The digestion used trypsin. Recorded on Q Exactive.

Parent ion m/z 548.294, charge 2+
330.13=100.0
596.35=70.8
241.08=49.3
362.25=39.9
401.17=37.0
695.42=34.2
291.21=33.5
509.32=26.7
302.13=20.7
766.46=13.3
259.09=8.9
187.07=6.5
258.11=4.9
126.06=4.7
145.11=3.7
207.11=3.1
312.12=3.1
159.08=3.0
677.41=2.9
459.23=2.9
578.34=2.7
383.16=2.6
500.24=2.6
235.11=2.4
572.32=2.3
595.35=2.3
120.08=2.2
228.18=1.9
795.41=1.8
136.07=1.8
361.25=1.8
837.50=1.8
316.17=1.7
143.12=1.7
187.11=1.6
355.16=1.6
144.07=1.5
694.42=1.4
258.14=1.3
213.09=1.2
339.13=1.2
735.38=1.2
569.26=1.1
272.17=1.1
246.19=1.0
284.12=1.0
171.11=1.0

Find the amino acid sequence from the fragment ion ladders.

The uncharged mass of the precursor at m/z 548.294 (2+) is 1094.573 Da.

y ions: C-terminus first, starting mass water plus a proton (19.018):
y1 291.21: +272.19 = K(+144.10)
y2 362.25: +71.04 = A
y3 509.32: +147.07 = F
y4 596.35: +87.03 = S
y5 695.42: +99.07 = V
y6 766.46: +71.04 = A
y7 837.50: +71.04 = A
Subtract the last y ion from the whole peptide (MH+): 258.08 = possibly E + E

b series, reading in from the N-terminus, initial value a proton (1.007):
b1 144.07: +143.06 = T with the terminal +42.01
b2 259.09: +115.02 = D
b3 330.13: +71.04 = A
b4 401.17: +71.04 = A
b5 500.24: +99.07 = V

The peptide in the match is (ac)-TDAAVSFAK(itraq4), at 1094.573 Da by calculation.

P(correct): 99%
Peak labels:
* 120.08 = imm F
* 143.12 = int AV-CO
* 144.07 = b1
* 145.11 = tag ion
* 159.08 = int DA-CO
* 171.11 = int AV
* 187.07 = int DA
* 187.11 = int VS
* 207.11 = int SF-CO
* 235.11 = int SF
* 241.08 = b2-H2O
* 258.11 = int DAA
* 258.14 = int AVS
* 259.09 = b2
* 291.21 = y1
* 302.13 = a3
* 312.12 = b3-H2O
* 330.13 = b3
* 362.25 = y2
* 383.16 = b4-H2O
* 401.17 = b4
* 500.24 = b5
* 509.32 = y3
* 569.26 = b6-H2O
* 578.34 = y4-H2O
* 596.35 = y4
* 677.41 = y5-H2O
* 695.42 = y5
* 766.46 = y6
* 837.50 = y7